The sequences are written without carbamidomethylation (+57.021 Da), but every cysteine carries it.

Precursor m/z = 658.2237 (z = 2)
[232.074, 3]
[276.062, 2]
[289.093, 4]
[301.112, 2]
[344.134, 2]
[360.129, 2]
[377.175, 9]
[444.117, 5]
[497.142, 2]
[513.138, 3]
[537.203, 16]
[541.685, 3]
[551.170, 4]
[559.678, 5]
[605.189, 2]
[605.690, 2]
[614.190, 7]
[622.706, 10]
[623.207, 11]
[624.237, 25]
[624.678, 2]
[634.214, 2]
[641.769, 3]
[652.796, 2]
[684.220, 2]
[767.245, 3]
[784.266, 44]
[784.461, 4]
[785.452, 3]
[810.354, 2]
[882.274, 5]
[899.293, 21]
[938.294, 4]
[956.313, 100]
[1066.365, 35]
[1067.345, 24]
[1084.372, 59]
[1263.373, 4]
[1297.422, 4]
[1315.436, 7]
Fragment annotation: 377.175: y3+, 537.203: y4+, 624.237: y5+, 784.266: y6+, 899.293: y7+, 956.313: y8+, 1084.372: y9+, 622.706: y10++, 232.074: b2+, 360.129: b3+, 767.245: y6-NH3+, 882.274: y7-NH3+, 938.294: y8-H2O+, 1066.365: y9-H2O+, 1067.345: y9-NH3+, 614.190: y10-NH3++, 1315.436: precursor+, 276.062: int. DC, 289.093: int. CQ, 301.112: int. QGD, 623.207: y10++ isotope
Top hit: ACQGDCSCSDR
Assignment confidence: confident
Other contenders: none found
Formula: C45H74N18O22S3
Calculated monoisotopic mass: 1314.4387 Da
Mass error: -4.5 ppm
Explained intensity: 87%
Cleavages seen: 8 of 10
Order taken from the database: S9-R11

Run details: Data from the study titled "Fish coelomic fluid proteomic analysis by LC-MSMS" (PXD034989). Protein cleavage by trypsin. Spectra were acquired on timsTOF Pro.